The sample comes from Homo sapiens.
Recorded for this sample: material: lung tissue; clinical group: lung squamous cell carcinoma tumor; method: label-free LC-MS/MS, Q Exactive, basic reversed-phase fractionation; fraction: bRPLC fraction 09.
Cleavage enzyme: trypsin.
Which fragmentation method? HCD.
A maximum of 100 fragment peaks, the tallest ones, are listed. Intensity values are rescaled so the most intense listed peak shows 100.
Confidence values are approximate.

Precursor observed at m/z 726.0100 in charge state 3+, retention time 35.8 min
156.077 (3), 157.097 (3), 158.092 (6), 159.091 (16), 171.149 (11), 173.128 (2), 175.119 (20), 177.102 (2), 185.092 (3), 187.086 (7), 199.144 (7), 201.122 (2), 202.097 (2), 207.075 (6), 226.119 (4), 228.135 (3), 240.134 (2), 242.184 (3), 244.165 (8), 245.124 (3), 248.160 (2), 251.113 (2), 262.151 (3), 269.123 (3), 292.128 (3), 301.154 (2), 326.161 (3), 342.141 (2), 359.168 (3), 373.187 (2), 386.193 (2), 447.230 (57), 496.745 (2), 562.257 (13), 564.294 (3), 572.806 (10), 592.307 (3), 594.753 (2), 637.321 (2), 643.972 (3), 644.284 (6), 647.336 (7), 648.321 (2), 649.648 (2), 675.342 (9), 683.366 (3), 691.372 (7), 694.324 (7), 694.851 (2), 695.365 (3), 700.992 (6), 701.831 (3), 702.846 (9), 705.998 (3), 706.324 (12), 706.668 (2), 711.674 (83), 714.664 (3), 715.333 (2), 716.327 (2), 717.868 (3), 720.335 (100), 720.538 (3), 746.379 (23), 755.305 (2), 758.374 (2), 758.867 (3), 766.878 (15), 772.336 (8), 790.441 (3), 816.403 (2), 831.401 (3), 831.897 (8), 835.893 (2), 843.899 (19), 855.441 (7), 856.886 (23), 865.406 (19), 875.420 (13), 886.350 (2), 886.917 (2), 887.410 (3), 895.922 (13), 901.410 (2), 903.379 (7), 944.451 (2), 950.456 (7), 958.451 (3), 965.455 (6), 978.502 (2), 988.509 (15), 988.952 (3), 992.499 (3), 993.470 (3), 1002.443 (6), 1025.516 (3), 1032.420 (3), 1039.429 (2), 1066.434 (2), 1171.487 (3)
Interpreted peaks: 720.335 = precursor-NH3^3+; 447.230 = y_4; 746.379 = y_7; 856.886 = b_13-NH3^2+; 175.119 = y_1; 865.406 = b_13^2+; 159.091 = immonium W; 766.878 = y_13^2+; 988.509 = y_9; 562.257 = y_5; 895.922 = y_15^2+; 875.420 = y_8; 572.806 = y_10^2+; 675.342 = y_6; 702.846 = y_12^2+; 772.336 = b_5; 903.379 = b_6; 158.092 = y_1-NH3; 644.284 = b_4; 965.455 = y_16-NH3^2+; 245.124 = y_2-NH3; 564.294 = y_10-NH3^2+; 831.401 = y_14^2+; 262.151 = y_2; 1032.420 = b_7; 359.168 = y_3-NH3; 887.410 = y_15-NH3^2+; 1171.487 = b_8-NH3; 886.350 = b_6-NH3; 637.321 = y_11^2+; 755.305 = b_5-NH3; 649.648 = y_16^3+; 886.917 = y_15-H2O^2+; 386.193 = b_2; 202.097 = a_1
Plausible peptides:
  (carb)-WREEQMERLEALDANSR [0.99]
Mods: carbamylation on the N-terminus | Elemental formula: C89H142N30O32S | Monoisotopic mass: 2175.0127 Da | Source protein: Clathrin light chain A (CLTA, P09496) | Residues: 113-129 | Neutral mass: 2175.008 Da | Order not fixed by the main ion series: A14-N15